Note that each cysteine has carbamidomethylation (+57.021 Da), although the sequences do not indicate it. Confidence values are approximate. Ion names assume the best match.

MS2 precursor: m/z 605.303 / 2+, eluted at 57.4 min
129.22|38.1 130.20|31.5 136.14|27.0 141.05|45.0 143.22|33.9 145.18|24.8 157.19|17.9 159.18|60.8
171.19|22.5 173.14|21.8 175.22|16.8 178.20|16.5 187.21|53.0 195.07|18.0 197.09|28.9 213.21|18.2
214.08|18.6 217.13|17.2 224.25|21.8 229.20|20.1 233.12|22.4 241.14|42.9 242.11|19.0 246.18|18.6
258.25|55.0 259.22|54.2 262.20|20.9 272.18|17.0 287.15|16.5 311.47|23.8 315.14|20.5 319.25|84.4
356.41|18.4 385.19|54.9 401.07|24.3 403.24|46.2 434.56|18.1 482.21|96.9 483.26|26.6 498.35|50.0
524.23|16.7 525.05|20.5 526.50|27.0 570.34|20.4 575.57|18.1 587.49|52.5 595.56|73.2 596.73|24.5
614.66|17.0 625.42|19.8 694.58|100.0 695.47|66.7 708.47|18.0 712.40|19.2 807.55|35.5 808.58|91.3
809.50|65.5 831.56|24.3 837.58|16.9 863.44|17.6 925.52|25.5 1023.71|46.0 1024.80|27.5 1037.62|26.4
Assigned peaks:
- 262.20: y2 +DK
- 319.25: y3 +G
- 482.21: y4 +Y
- 595.56: y5 +L
- 694.58: y6 +V
- 807.55: y7 +I
- 1023.71: y9 +DT
- 187.21: b2 +AD
- 403.24: b4 +DT
- 129.22: y1-18
- 385.19: b4-18
- 498.35: b5-18
- 159.18: a2
- 136.14: Y immonium
- 483.26: y4 iso1
- 1024.80: y9 iso1
Candidate sequences:
- ADDTIVLYGDK 99%
Modifications: none; Monoisotopic mass: 1208.5925 Da; Bonds covered: 7 of 10; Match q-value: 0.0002; Protein: Thiosulfate sulfurtransferase (DR_0217, Q9RXT9); Protein positions: 77-87

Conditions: Peptides were produced with trypsin as the protease. For these spectra the fragmentation method was HCD. The fragment scans are low resolution (about ±0.5 m/z).